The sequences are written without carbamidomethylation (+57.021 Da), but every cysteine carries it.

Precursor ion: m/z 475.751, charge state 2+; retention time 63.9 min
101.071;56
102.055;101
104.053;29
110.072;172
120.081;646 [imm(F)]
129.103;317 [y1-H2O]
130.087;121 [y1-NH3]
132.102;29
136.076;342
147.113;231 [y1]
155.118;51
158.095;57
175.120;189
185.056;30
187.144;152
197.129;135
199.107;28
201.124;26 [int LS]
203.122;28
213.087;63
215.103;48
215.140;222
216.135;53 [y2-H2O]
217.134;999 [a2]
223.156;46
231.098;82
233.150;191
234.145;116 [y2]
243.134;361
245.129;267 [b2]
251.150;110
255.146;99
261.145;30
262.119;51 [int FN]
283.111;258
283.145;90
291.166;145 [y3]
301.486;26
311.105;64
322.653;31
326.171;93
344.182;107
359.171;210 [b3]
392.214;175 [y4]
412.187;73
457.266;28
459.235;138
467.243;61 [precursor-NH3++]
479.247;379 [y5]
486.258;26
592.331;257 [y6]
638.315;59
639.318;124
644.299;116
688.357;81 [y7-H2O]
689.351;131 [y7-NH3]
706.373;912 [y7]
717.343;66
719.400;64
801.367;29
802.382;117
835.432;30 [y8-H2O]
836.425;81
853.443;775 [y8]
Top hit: PFNLSTGSK (confidence 99%)
Formula: C42H67N11O14 | Theoretical neutral mass: 949.4869 Da | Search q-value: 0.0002 | Order taken from the database: none

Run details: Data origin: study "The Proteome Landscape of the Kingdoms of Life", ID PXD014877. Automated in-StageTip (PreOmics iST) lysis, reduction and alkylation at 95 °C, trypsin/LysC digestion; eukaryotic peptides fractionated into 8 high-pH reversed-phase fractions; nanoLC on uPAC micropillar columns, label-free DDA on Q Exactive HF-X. Conditions of this sample: organism: Gallus gallus; fraction: high-pH fraction 7. Proteolysis: trypsin. Precursor fragmentation: HCD.